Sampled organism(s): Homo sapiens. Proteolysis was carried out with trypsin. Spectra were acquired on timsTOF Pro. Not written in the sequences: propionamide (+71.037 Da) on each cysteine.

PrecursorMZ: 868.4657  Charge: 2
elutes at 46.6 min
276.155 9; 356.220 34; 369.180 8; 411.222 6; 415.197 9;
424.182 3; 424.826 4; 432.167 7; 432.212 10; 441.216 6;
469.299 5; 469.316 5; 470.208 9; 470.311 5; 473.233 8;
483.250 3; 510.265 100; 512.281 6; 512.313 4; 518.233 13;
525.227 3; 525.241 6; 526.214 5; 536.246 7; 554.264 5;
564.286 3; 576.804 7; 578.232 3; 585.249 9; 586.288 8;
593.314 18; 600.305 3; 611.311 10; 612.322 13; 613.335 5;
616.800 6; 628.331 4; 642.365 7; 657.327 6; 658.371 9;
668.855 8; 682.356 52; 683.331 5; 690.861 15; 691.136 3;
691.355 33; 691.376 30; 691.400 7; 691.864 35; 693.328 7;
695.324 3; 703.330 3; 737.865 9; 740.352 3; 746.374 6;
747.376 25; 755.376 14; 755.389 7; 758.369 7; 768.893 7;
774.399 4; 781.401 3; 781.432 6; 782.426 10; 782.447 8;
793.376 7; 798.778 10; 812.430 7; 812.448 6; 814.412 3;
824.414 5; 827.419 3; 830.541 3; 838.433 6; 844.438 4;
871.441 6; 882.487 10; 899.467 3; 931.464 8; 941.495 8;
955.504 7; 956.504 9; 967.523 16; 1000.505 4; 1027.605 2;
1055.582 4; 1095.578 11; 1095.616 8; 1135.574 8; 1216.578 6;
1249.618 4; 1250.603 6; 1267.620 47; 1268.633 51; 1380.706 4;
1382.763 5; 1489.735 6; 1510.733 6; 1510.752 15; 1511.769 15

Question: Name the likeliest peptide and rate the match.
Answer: {"IIEIN(deam)GQSVVATPHEK": 0.99}

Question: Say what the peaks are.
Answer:
- 276.155: y2
- 356.220: b3
- 469.299: b4
- 510.265: y4
- 576.804: y11(2+)
- 593.314: y5-H2O
- 611.311: y5
- 682.356: y6
- 690.861: y13(2+)
- 746.374: y14-H2O(2+)
- 755.376: y14(2+)
- 781.432: y7
- 838.433: b8-H2O
- 955.504: b9
- 967.523: y9
- 1095.578: y10
- 1135.574: y11-NH3
- 1249.618: y12-H2O
- 1250.603: y12-NH3
- 1267.620: y12
- 1268.633: y12 M+1
- 1380.706: y13

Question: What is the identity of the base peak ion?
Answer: The m/z 510.265 peak is y4, meaning the last 4 residues (PHEK), charge 1+.

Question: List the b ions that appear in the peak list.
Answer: b3, b4 and b9.

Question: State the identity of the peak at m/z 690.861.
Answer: For m/z 690.861, the assignment is y13(2+): the last 13 residues (INGQSVVATPHEK), charge 2+.